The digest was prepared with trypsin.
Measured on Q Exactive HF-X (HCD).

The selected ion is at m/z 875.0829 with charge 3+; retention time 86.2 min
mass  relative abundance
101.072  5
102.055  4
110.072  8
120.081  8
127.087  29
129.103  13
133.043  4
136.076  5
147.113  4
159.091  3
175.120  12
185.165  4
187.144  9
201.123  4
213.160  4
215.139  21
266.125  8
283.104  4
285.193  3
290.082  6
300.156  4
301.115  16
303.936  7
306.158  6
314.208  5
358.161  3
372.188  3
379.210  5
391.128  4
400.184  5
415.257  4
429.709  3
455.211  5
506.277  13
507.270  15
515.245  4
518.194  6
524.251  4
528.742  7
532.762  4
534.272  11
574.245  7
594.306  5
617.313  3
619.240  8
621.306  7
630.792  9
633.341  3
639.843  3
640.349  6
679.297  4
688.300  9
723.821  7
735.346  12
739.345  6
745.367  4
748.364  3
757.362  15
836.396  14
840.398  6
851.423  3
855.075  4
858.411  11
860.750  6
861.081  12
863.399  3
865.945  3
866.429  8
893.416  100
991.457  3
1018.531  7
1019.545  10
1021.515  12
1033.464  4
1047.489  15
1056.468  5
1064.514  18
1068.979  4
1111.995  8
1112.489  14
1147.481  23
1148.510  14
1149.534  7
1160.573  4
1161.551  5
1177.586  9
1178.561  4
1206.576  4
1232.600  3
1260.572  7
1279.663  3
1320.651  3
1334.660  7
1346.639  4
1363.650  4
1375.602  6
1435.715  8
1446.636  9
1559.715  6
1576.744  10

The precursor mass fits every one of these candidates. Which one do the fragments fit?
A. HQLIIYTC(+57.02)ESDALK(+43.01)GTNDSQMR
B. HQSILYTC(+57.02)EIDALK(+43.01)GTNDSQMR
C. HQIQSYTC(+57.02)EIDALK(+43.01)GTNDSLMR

C
Matching b and y ions: 5 for A, 4 for B and 27 for C.

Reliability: very likely, 90%
Peak annotations: imm Q 101.072 | imm E 102.055 | imm H 110.072 | imm C(cam) 133.043 | imm Y 136.076 | y1 175.120 | internal-SL 201.123 | b2 266.125 | internal-LK(+43.01) 285.193 | internal-C(+57.02)E 290.082 | internal-IDA 300.156 | y2 306.158 | internal-EID 358.161 | b3 379.210 | internal-TC(+57.02)E 391.128 | b7^2 429.709 | y4 506.277 | b4 507.270 | internal-C(+57.02)EID 518.194 | y9-NH3^2 524.251 | y9^2 532.762 | b9^2 574.245 | b5 594.306 | y5 621.306 | b10^2 630.792 | b11-H2O^2 679.297 | b11^2 688.300 | b12^2 723.821 | y6 735.346 | b6-H2O 739.345 | b6 757.362 | y7 836.396 | b7-H2O 840.398 | b7 858.411 | y8 893.416 | y9-NH3 1047.489 | y9 1064.514 | b9 1147.481 | y10-NH3 1160.573 | y10 1177.586 | b10 1260.572 | y12-NH3 1346.639 | y12 1363.650 | b11 1375.602 | b12 1446.636 | b13 1559.715